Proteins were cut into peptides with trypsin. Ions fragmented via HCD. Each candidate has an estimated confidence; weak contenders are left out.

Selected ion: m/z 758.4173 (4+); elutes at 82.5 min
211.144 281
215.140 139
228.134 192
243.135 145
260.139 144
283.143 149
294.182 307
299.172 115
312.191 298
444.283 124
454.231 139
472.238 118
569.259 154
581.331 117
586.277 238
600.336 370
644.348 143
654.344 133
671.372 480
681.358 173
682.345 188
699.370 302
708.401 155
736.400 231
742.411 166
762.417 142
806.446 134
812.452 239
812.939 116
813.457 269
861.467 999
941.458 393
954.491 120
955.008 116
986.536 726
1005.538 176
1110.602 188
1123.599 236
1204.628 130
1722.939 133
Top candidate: LNASAELIPITWPTLSSIHPFAPVEQAK
Probability: 90%
Calculated mass: 3029.6226 Da | Share of listed intensity explained: 65% | Cleavages seen: 12 of 27 | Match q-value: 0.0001
Ions assigned:
671.372	y6
742.411	y7
986.536	y9
1123.599	y10
762.417	y14 2+
812.939	y15 2+
861.467	y16 2+
228.134	b2
299.172	b3
586.277	b6
699.370	b7
812.452	b8
654.344	y6-NH3
569.259	b6-NH3
681.358	b7-H2O
682.345	b7-NH3
211.144	int IP
215.140	int IT
243.135	int EL
294.182	int PIT-H2O
312.191	int PIT
454.231	int PVEQ